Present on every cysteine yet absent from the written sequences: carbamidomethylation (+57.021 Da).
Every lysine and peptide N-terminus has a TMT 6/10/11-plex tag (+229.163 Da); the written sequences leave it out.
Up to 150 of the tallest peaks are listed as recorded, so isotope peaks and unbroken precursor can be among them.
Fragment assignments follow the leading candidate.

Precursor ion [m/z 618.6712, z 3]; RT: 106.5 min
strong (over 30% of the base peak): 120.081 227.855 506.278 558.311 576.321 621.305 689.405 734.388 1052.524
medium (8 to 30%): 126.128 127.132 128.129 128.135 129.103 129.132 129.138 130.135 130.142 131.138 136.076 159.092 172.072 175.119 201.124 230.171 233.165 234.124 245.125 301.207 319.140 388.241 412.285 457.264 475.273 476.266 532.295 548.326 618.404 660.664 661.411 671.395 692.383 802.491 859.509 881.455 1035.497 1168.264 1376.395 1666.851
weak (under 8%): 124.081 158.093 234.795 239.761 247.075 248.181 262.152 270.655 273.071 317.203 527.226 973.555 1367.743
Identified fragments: 175.12: y1, 262.15: y2, 506.28: y4, 621.31: y5, 734.39: y6, 881.46: y7, 1052.52: y9, 317.20: b1, 388.24: b2, 475.27: b3, 576.32: b4, 689.41: b5, 802.49: b6, 859.51: b7, 973.56: b8, 158.09: y1-NH3, 245.13: y2-NH3, 1035.50: y9-NH3, 457.26: b3-H2O, 558.31: b4-H2O, 671.40: b5-H2O, 548.33: a4, 661.41: a5, 172.07: GN internal, 201.12: IS internal, 247.08: DM internal, 319.14: GNF internal, 120.08: F immonium, 230.17: intact tag, 126.13: reporter ion, 127.13: reporter ion, 128.13: reporter ion, 128.14: reporter ion, 129.13: reporter ion, 129.14: reporter ion, 130.14: reporter ion, 130.14: reporter ion, 131.14: reporter ion
Ranked matches:
  SASTIIGNFIDMISR	99%
Modifications: only the fixed ones; Formula: C78[13C]4H137N20[15N]O25S; Mass error: -0.1 ppm; Protein match: LD45266p (Dmel\CG1575, Q9W3K4); Protein's organism: Drosophila melanogaster

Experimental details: The biological source of the sample is Drosophila melanogaster. iPOND (isolation of proteins on nascent DNA) coupled to TMT quantitative proteomics was used to identify replication fork-associated proteins in post-MZT Drosophila embryos and cultured S2 cells. EdU pulse-labelled samples were compared with thymidine chase controls across biological replicates multiplexed in one TMT experiment per system. Conditions of this sample: extract: iPOND streptavidin pull-down of EdU-labelled nascent chromatin; multiplexed conditions: EdU pulse and thymidine chase replicates. Protease used: trypsin. These are HCD spectra.